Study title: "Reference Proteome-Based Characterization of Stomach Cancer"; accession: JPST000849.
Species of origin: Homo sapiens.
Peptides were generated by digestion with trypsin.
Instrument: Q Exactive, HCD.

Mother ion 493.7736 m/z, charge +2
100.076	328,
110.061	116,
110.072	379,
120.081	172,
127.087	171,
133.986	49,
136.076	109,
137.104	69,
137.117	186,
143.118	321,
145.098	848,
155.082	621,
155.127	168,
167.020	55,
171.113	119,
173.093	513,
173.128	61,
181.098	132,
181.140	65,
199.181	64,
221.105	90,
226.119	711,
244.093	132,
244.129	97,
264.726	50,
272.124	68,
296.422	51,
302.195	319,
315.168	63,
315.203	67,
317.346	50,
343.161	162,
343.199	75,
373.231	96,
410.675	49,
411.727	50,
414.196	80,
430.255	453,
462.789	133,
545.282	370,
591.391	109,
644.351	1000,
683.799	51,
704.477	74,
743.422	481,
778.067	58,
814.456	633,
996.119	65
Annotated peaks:
| m/z | ion |
|---|---|
| 120.08 | immonium F |
| 137.12 | y1-H2O |
| 143.12 | int(AV-CO) |
| 145.10 | a2 |
| 155.08 | b2-H2O |
| 155.13 | y1 |
| 171.11 | int(AV) |
| 173.09 | b2 |
| 226.12 | b3-H2O |
| 244.09 | int(DGA) |
| 244.13 | b3 |
| 272.12 | int(VDG) |
| 302.20 | y2 |
| 315.20 | a4 |
| 343.16 | int(VDGA) |
| 343.20 | b4 |
| 373.23 | y3 |
| 430.26 | y4 |
| 545.28 | y5 |
| 644.35 | y6 |
| 743.42 | y7 |
| 814.46 | y8 |
Top hit: ATAVVDGAFK[Label:13C(6)15N(2)]
Estimated probability: 99%
Alternative assignments: none
Chemical formula: C38[13C]6H71N9[15N]2O14; Matched intensity: 75%; Organism: Homo sapiens; Precursor neutral mass: 985.533 Da; Residues the ladder does not order: A1-T2